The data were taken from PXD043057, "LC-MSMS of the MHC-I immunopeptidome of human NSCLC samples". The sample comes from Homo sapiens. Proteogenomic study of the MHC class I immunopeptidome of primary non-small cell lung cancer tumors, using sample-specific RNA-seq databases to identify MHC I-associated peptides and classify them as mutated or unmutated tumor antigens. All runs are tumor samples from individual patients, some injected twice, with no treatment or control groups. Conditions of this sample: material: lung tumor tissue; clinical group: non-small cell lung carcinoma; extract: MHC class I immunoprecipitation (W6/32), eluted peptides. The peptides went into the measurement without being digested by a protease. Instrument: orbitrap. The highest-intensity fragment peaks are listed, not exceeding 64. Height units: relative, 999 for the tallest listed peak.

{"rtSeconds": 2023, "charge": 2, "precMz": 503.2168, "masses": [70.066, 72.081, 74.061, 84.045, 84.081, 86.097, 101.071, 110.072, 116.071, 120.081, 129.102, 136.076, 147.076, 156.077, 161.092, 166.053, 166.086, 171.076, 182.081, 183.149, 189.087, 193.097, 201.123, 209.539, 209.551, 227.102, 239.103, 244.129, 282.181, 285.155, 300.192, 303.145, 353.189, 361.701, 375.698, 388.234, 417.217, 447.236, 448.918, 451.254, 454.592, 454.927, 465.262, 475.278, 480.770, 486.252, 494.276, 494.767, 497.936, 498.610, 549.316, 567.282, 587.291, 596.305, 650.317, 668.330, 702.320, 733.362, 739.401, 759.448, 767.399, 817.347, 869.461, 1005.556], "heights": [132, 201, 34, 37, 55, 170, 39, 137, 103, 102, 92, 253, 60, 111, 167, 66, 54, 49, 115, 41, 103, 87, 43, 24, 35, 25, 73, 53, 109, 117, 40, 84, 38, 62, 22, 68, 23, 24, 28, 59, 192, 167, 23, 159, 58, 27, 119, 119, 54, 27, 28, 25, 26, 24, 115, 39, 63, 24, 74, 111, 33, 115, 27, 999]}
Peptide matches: {"STDDGVQFH": 0.99}
Mods: none
Molecular formula: C42H60N12O17
Monoisotopic mass: 1004.4199 Da
Precursor error: -0.9 ppm
Intensity explained: 24%
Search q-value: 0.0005
Source protein: 116 kDa U5 small nuclear ribonucleoprotein component (EFTUD2, Q15029)
Residues: 483-491
Precursor neutral mass: 1004.419 Da
Ion assignments:
mz,ion
72.081,imm(V)
74.061,imm(T)
84.045,imm(Q-NH3)
101.071,imm(Q)
110.072,imm(H)
120.081,imm(F)
156.077,y1
161.092,a2
171.076,b2-H2O
189.087,b2
285.155,int GVQ
303.145,y2
587.291,y5
702.320,y6
817.347,y7